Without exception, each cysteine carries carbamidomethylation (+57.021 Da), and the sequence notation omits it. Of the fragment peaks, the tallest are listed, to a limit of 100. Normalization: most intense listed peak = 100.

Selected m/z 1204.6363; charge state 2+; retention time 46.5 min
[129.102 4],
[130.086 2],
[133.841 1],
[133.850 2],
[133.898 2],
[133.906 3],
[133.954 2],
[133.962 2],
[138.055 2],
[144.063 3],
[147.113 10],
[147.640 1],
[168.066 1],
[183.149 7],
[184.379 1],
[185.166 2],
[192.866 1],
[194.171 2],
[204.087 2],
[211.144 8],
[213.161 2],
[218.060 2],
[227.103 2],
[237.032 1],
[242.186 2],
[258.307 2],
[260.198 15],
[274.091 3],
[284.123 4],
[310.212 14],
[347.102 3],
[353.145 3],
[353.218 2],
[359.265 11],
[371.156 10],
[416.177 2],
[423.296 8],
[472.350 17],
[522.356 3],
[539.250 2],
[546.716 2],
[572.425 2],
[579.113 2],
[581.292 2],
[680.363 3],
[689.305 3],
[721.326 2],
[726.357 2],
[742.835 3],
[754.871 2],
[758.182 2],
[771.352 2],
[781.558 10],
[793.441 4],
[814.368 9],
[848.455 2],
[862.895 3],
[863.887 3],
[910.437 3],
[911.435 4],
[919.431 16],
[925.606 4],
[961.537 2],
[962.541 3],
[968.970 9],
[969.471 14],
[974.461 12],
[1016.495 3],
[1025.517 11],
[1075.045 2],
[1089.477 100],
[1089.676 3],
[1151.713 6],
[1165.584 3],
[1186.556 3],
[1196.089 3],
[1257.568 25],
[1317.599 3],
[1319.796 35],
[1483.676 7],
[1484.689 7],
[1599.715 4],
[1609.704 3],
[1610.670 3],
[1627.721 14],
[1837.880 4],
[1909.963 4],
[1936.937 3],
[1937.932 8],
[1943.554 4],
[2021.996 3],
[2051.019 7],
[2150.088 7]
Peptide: GCEVSRWVDPAPEGSPLVLVLK, probability 99%
Modifications: only the fixed ones
Chemical formula: C108H174N28O32S
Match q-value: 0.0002
Protein: Phosphatidylinositol 4-phosphate 5-kinase-like protein 1 (PIP5KL1, Q5T9C9)
Species: Homo sapiens
Order taken from the database: G1-C2, V4-R6, W7-V8, P10-A11, P12-E13, G14-S15
Fragment assignments: y1-H2O = 129.102 | y1-NH3 = 130.086 | y1 = 147.113 | int. PL-CO = 183.149 | int. LV-CO = 185.166 | int. PL = 211.144 | int. LV = 213.161 | b2 = 218.060 | int. PE = 227.103 | y2-H2O = 242.186 | y2 = 260.198 | int. DPA = 284.123 | int. PLV = 310.212 | b3 = 347.102 | y3 = 359.265 | int. PEGS = 371.156 | int. PLVL = 423.296 | y4 = 472.350 | int. PAPEGS = 539.250 | int. PEGSPL = 581.292 | b6 = 689.305 | y7 = 781.558 | b15++ = 814.368 | b16++ = 862.895 | b17-H2O++ = 910.437 | b17++ = 919.431 | y9 = 925.606 | b18++ = 968.970 | b18++ 13C = 969.471 | b8 = 974.461 | b19-H2O++ = 1016.495 | b19++ = 1025.517 | b20++ = 1075.045 | b9 = 1089.477 | y11 = 1151.713 | b11 = 1257.568 | y13 = 1319.796 | b13 = 1483.676 | b13 13C = 1484.689 | b15-H2O = 1609.704 | b15-NH3 = 1610.670 | b15 = 1627.721 | b17 = 1837.880 | b18 = 1936.937 | b18 13C = 1937.932

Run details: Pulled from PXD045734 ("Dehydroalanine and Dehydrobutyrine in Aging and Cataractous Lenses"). The sample under study is from Homo sapiens. Recorded for this sample: material: lens fiber cells; extract: urea-insoluble fraction. Digestion was done with trypsin. Instrument: Q Exactive (fragmentation by HCD).